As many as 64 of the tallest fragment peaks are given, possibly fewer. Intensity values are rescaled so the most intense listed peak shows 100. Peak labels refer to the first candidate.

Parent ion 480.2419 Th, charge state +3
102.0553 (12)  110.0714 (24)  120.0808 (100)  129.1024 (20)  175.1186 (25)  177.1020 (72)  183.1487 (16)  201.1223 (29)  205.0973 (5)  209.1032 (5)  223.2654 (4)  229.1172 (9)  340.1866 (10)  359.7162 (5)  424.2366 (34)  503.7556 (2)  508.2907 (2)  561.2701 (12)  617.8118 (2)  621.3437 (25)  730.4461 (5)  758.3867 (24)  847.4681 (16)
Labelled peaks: y1 at 175.12; y5 at 621.34; y6 at 758.39; y8^2 at 503.76; y9^2 at 561.27; y10^2 at 617.81; b2 at 205.10; a2 at 177.10; int. LD-CO at 201.12; int. LD at 229.12; H immonium at 110.07; F immonium at 120.08
Call: GFLDTFHDAFLR
How sure: near certain, 99%
PTMs: none; Formula: C68H95N17O18; Explained intensity: 72%; Protein match: Thymidine phosphorylase (PP_0788, Q88PR0); Measured neutral mass: 1437.704 Da; Stretches of unproven order: G1-F2, T5-F6, D8-L11

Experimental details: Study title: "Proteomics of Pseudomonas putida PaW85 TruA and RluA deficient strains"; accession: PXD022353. The sample derives from Pseudomonas putida KT2440. Conditions of this sample: strain: PaW85 (KT2440 isogenic); material: whole cells; genotype: rluA deletion; medium: M9 glucose + casamino acids; time: mid-log phase. The sample was digested using trypsin. Instrument = LTQ Orbitrap XL.